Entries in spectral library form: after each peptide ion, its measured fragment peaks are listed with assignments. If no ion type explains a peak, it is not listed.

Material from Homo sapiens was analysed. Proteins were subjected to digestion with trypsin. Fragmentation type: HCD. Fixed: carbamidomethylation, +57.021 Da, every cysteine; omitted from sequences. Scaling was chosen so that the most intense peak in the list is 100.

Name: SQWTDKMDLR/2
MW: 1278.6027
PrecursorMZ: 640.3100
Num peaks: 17
158.0927 3 y1-17
159.0918 15 immonium W
175.1193 21 y1
199.0714 2 b2-17
216.0987 26 b2
244.1311 2 DK internal
270.1929 2 y2-18
271.1774 4 y2-17
288.2037 100 y2
402.1758 3 b3
403.2299 2 y3
534.2712 3 y4
662.3688 13 y5
777.4021 3 y6
878.4410 12 y7
992.4254 8 b8
1064.5195 14 y8
Certainty: 99%

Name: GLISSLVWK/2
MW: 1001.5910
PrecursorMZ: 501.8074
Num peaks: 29
129.1034 9 y1-18
130.0878 4 y1-17
143.1192 61 a2
147.1145 8 y1
159.0933 6 immonium W
171.1145 22 b2
173.1298 7 IS-28 internal
175.0734 1 SS internal
183.1146 2 IS-18 internal
199.1823 3 LI-28 internal
201.1250 9 IS internal
227.1771 1 LI internal
270.1455 11 ISS-18 internal
284.1997 6 b3
286.1575 2 VW internal
288.1589 7 ISS internal
300.1948 1 SLV internal
315.1852 3 y2-18
316.1679 2 y2-17
333.1947 41 y2
387.2277 13 SSLV internal
401.2414 2 LISS internal
416.7524 2 y7(2+)
432.2643 13 y3
632.3824 24 y5
701.4023 5 y6-18
719.4146 100 y6
814.4873 2 y7-18
832.5007 47 y7
Certainty: 99%